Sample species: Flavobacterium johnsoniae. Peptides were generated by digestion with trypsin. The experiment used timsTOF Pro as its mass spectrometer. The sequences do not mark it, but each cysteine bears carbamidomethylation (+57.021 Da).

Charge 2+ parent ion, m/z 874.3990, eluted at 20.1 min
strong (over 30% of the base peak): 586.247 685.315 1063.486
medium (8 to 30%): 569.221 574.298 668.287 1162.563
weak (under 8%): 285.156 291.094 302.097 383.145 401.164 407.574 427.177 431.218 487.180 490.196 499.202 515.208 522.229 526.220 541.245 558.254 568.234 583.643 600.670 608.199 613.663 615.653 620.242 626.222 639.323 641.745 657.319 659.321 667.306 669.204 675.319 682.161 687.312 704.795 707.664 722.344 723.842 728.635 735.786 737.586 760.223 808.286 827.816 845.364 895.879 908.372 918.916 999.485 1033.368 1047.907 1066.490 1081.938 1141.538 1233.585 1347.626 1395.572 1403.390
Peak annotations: 574.30 y6 | 1063.49 y11 | 1162.56 y12 +V | 1233.59 y13 +A | 1347.63 y14 +N | 723.84 y15^2 +V | 302.10 b3 +DDA | 401.16 b4 +V | 515.21 b5 +N | 586.25 b6 +A | 685.32 b7 +V | 657.32 y7-18 | 999.49 y11-64 | 568.23 b6-18 | 569.22 b6-17 | 667.31 b7-18 | 668.29 b7-17 | 558.25 a6 | 285.16 AVN internal | 490.20 PSM(ox)GT internal
Potential peptides:
#1 DDAVNAVPSM(ox)GTPTGGSR, probability 0.90
Mods: oxidation on M10; Calculated monoisotopic mass: 1746.7843 Da; Intensity explained: 73%; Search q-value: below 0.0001; Residues whose order the peaks leave open: D1-A3, P8-T12, P13-R18